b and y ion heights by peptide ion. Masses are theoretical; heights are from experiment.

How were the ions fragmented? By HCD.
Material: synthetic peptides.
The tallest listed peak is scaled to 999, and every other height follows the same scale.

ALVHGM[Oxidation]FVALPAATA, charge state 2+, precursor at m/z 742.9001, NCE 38
(185.128,240) (b2); (191.103,340) (y2); (262.140,100) (y3);
(284.197,130) (b3); (333.177,140) (y4); (421.256,200) (b4);
(430.230,400) (y5); (436.228,130) (b8^2); (471.747,130) (b9^2);
(478.277,140) (b5); (625.313,210) (b6); (772.381,310) (b7);
(871.449,470) (b8); (942.487,999) (b9); (1055.571,579) (b10)

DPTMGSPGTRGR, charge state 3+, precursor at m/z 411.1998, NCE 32
(175.119,60) (y1); (213.087,120) (b2); (232.140,40) (y2);
(273.659,20) (y5^2); (314.135,100) (b3); (322.185,330) (y6^2);
(365.701,130) (y7^2); (394.212,999) (y8^2); (459.732,829) (y9^2);
(510.256,779) (y10^2); (546.311,20) (y5); (558.783,30) (y11^2);
(643.363,60) (y6); (787.417,50) (y8)

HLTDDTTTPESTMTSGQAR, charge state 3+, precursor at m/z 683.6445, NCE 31
(175.119,161) (y1); (251.150,370) (b2); (352.198,64) (b3);
(431.236,338) (y4); (467.225,64) (b4); (518.268,500) (y5);
(582.252,210) (b5); (582.769,387) (y11^2); (619.316,999) (y6);
(750.356,548) (y7); (766.333,322) (b14^2); (784.347,161) (b7);
(849.368,242) (y16^2); (851.404,290) (y8); (885.395,548) (b8);
(938.436,596) (y9); (1067.479,161) (y10); (1111.490,161) (b10);
(1164.531,500) (y11)

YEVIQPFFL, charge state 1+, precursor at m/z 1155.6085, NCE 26
(279.170,170) (y2); (293.113,380) (b2); (392.182,689) (b3);
(426.239,60) (y3); (505.266,240) (b4); (523.292,999) (y4);
(633.324,380) (b5); (651.350,170) (y5); (730.377,10) (b6);
(877.445,50) (b7); (1024.514,110) (b8)

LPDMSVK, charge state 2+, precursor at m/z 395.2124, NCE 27
(147.113,70) (y1); (211.144,30) (b2); (246.181,30) (y2);
(333.213,50) (y3); (338.670,999) (y6^2); (464.254,150) (y4);
(579.281,300) (y5); (676.333,789) (y6)

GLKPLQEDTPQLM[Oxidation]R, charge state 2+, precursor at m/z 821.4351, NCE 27
(299.208,95) (b3); (396.261,48) (b4); (509.345,48) (b5);
(637.403,48) (b6); (660.350,143) (y5); (672.335,619) (y11^2);
(736.382,428) (y12^2); (761.397,238) (y6); (876.424,95) (y7);
(881.473,95) (b8); (982.520,48) (b9); (1005.467,190) (y8);
(1133.526,143) (y9); (1246.610,48) (y10); (1343.662,999) (y11)

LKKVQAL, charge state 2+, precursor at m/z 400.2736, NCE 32
(132.102,709) (y1); (203.139,380) (y2); (242.186,180) (b2);
(299.208,40) (b5^2); (331.198,150) (y3); (334.726,60) (b6^2);
(343.732,200) (y6^2); (370.281,60) (b3); (430.266,70) (y4);
(469.350,130) (b4); (558.361,909) (y5); (597.408,100) (b5);
(668.445,190) (b6); (686.456,999) (y6)